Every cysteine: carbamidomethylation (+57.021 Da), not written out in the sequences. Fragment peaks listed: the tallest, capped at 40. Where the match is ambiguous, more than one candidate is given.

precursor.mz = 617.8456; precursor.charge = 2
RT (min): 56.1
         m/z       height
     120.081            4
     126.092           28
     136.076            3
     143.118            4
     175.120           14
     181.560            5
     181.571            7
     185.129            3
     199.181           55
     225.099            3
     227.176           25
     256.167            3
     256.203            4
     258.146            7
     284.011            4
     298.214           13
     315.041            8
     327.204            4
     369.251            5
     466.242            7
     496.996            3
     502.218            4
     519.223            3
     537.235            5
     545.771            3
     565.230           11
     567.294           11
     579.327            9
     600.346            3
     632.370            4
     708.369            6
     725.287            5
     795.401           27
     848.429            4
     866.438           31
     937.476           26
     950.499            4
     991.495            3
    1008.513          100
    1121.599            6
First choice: IIAAASELSGFR
Conf.: 0.99
Close rivals: none close
Calculated mass: 1233.6717 Da
Precursor error: +4.0 ppm
Matched intensity: 74%
Bond coverage: 9 of 11
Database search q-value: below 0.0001
Protein's organism: Saccharomyces cerevisiae
Precursor neutral mass: 1233.677 Da
Identified fragments: y10 1008.513; a2 199.181; y8 866.438; y7 795.401; y9 937.476; b2 227.176; y1 175.120; b3 298.214; y5 579.327; y4 466.242; int LSG 258.146; y11 1121.599; y6 708.369; b4 369.251; int IAAA 327.204; y8-18 848.429; immonium F 120.081; int IAA 256.167; int IA 185.129; y10-17 991.495

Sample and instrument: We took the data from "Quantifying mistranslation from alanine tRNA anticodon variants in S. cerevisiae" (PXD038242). Sample species: Saccharomyces cerevisiae. Recorded for this sample: material: cells; medium: medium lacking leucine and uracil. For digestion, trypsin was used. Spectra were recorded on Orbitrap Eclipse using HCD fragmentation.